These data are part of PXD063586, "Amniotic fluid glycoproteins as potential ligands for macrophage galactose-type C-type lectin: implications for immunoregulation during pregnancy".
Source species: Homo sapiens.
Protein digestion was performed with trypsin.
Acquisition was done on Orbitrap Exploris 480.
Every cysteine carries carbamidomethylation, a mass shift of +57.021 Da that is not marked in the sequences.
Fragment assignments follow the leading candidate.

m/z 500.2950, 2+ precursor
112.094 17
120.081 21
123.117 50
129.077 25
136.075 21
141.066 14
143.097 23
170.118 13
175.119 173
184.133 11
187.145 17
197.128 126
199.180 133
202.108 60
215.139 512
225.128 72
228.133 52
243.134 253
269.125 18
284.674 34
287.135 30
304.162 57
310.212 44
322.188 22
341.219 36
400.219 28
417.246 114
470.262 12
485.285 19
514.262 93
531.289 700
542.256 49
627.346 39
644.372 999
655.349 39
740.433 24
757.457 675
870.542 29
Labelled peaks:
y1	175.12
a2	215.14
internal IN	228.13
b2	243.13
y2-17	287.14
y2	304.16
internal IIN	341.22
y3-17	400.22
y3	417.25
internal INLE	470.26
y4-17	514.26
y4	531.29
y5-17	627.35
y5	644.37
y6-17	740.43
y6	757.46
y7	870.54
Likeliest peptide: ELIINLER
Posterior probability: 99%
Chemical formula: C44H78N12O14
Calculated mass: 998.5760 Da
Error: -0.6 ppm
Intensity explained: 82%
Protein match: Disintegrin and metalloproteinase domain-containing protein 12 (ADAM12, O43184)
Protein positions: 78-85
Protein's organism: Homo sapiens
Precursor neutral mass: 998.575 Da